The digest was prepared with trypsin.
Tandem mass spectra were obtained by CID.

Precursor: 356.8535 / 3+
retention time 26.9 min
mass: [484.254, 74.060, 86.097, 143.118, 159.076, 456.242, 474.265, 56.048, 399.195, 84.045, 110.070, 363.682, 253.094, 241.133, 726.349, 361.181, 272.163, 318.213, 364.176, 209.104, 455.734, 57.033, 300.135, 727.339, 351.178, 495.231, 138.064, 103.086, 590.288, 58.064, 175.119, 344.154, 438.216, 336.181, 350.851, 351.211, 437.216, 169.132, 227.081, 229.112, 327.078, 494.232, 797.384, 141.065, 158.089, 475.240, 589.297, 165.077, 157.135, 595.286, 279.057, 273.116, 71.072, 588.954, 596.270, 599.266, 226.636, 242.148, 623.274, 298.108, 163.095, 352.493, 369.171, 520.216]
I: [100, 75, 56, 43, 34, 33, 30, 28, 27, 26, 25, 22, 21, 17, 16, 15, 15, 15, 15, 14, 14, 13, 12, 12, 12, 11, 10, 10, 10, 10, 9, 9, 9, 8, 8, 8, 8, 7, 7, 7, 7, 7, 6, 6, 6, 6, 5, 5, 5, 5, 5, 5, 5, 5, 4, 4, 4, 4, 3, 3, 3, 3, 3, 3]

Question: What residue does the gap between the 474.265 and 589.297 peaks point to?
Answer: Peak-to-peak difference 115.032; matches aspartate (D), residue mass 115.027.

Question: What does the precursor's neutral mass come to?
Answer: 1067.539 Da, the result of (m/z minus 1.00728) times 3.

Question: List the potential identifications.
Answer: TGLAHDLADR (firm)

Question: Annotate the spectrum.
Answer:
74.060: a1
86.097: immonium L/I
110.070: immonium H
141.065: b2-18
158.089: y1-17
159.076: b2
175.119: y1
209.104: int(AH)
242.148: int(GLA)
253.094: int(HD)
272.163: b3
273.116: y2-17
344.154: y3-17
350.851: p-18^3+
351.178: p-17^3+
361.181: y3
363.682: y6^2+
399.195: y7^2+
437.216: int(LAHD)
455.734: y8^2+
474.265: y4
475.240: y9-18^2+
484.254: y9^2+
589.297: y5
595.286: b6
726.349: y6
797.384: y7

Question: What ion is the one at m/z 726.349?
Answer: Ion y6 is the peak at m/z 726.349: the last 6 residues (HDLADR), charge 1+.